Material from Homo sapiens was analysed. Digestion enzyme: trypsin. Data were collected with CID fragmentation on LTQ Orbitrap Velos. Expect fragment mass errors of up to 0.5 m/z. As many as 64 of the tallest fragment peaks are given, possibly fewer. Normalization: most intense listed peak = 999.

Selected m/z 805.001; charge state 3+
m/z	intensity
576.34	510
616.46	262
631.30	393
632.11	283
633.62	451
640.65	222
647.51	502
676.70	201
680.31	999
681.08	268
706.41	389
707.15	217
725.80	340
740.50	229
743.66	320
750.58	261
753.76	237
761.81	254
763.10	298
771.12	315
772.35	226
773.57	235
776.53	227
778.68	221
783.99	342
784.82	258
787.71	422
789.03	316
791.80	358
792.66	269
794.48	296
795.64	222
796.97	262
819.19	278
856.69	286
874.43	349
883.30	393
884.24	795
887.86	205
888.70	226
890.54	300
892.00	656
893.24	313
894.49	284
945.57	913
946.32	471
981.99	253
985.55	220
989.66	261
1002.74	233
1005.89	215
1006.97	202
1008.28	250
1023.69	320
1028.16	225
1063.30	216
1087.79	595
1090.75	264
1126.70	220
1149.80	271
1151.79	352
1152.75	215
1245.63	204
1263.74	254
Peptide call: TGDEEVNQEFINM[Oxidation]NESDAHAF
Est. probability: 90%
Calculated monoisotopic mass: 2411.9812 Da | Cleavages seen: 8 of 20 | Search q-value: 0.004 | Measured neutral mass: 2411.981 Da | Termini: one end was not made by the enzyme | Residues the ladder does not order: T1-V6, N7-Q8, N12-M13, S16-F21
Fragment assignments: b15++ 884.24; y15++ 892.00; y10++ 576.34; y6 647.51; b6 631.30; y12++ 706.41; y10 1151.79; y13++ 771.12; y8 890.54; b10 1149.80; b9 1002.74; y7 776.53; y10 iso1 1152.75